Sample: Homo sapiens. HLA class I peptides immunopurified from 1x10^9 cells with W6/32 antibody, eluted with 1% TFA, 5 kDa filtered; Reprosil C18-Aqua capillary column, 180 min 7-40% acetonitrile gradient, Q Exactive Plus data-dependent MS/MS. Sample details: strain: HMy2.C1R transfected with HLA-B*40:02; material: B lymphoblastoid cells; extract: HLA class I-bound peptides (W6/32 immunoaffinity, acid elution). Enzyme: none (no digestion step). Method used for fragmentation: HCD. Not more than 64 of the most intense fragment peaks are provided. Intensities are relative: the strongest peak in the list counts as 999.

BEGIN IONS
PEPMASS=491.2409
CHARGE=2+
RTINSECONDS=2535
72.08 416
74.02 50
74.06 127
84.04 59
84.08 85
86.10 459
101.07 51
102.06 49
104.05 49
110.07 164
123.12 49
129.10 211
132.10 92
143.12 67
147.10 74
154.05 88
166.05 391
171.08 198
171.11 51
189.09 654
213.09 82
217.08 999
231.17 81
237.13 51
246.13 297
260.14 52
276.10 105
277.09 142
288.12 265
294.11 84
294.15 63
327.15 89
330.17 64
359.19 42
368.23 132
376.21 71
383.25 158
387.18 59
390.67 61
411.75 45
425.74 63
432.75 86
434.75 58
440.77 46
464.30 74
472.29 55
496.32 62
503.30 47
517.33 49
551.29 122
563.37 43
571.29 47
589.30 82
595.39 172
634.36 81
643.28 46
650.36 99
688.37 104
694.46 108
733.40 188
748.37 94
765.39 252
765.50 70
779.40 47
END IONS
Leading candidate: SEMKLVQM[Oxidation] 99%
Mods: oxidation on M8 | Theoretical neutral mass: 980.4671 Da | Precursor error: +0.2 ppm | Share of listed intensity explained: 48% | Backbone bonds with an ion: 5 of 7 | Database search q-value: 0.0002 | Neutral mass: 980.467 Da
Labelled peaks:
y1	166.05
y2	294.11
y5	634.36
b2	217.08
b5	589.30
b6	688.37
y2-H2O	276.10
y2-NH3	277.09
y6-NH3	748.37
b5-H2O	571.29
a2	189.09
internal-MK	260.14
internal-MKLV	472.29
immonium V	72.08
immonium E-H2O	84.04
immonium K-NH3	84.08
immonium L/I	86.10
immonium Q	101.07
immonium E	102.06
immonium M	104.05
Further peaks fit a co-eluting peptide: TDAVVKHVL, 2+, precursor 491.29. Ions: y1 132.10, y2 231.17, b3 288.12, y3 368.23, b4 387.18, y4 496.32, y5 595.39, y6 694.46, y7 765.50